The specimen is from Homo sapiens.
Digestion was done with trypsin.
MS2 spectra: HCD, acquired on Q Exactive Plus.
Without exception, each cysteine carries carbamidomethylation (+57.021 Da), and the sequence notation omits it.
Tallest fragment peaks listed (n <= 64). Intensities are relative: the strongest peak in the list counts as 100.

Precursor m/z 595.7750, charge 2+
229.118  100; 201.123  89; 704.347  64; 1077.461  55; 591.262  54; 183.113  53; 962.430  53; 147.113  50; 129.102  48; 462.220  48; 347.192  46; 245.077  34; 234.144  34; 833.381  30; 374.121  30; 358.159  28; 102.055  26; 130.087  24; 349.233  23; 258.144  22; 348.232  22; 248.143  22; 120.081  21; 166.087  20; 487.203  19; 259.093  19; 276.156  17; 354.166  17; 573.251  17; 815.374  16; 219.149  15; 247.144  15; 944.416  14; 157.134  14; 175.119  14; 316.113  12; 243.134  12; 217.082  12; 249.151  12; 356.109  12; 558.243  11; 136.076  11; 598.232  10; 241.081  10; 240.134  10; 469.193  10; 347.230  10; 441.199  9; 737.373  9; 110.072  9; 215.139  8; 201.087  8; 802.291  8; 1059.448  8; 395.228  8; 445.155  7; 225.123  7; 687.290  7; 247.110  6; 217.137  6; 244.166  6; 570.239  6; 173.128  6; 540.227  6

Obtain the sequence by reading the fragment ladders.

The precursor at m/z 595.7750 with charge 2+ has a neutral mass of 1189.535 Da.

y series, reading in from the C-terminus, initial value water plus a proton (19.018):
y1 147.113: +128.095 = K
y2 276.156: +129.043 = E
y3 347.192: +71.036 = A
y4 462.220: +115.028 = D
y5 591.262: +129.042 = E
y6 704.347: +113.085 = L/I
y7 833.381: +129.034 = E
y8 962.430: +129.049 = E
y9 1077.461: +115.031 = D
The last y ion falls 113.08 short of MH+, which corresponds to L/I

Beginning at a proton (1.007), read the b ions from the N-terminus:
b2 229.118: +228.111 = a gap, perhaps D + L/I, or E + V, or M + P
b3 358.159: +129.041 = E
b4 487.203: +129.044 = E

Calculated mass 1189.535 Da; matched peptide LDEELEDAEK. The steps do not tell L from I, so the letters chosen there are not shown by the ladders.

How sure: very strong
Assignments: 147.113 -> y1+, 276.156 -> y2+, 347.192 -> y3+, 462.220 -> y4+, 591.262 -> y5+, 704.347 -> y6+, 833.381 -> y7+, 962.430 -> y8+, 1077.461 -> y9+, 229.118 -> b2+, 358.159 -> b3+, 487.203 -> b4+, 129.102 -> y1-H2O+, 130.087 -> y1-NH3+, 258.144 -> y2-H2O+, 573.251 -> y5-H2O+, 815.374 -> y7-H2O+, 944.416 -> y8-H2O+, 1059.448 -> y9-H2O+, 469.193 -> b4-H2O+, 201.123 -> a2+, 201.087 -> int AE, 215.139 -> int EL-CO, 217.082 -> int DE-CO, 225.123 -> int EL-H2O, 241.081 -> int EE-H2O, 243.134 -> int EL, 245.077 -> int DE, 259.093 -> int EE, 316.113 -> int EDA, 356.109 -> int DEE-H2O, 374.121 -> int DEE, 445.155 -> int EDAE, 102.055 -> Imm-E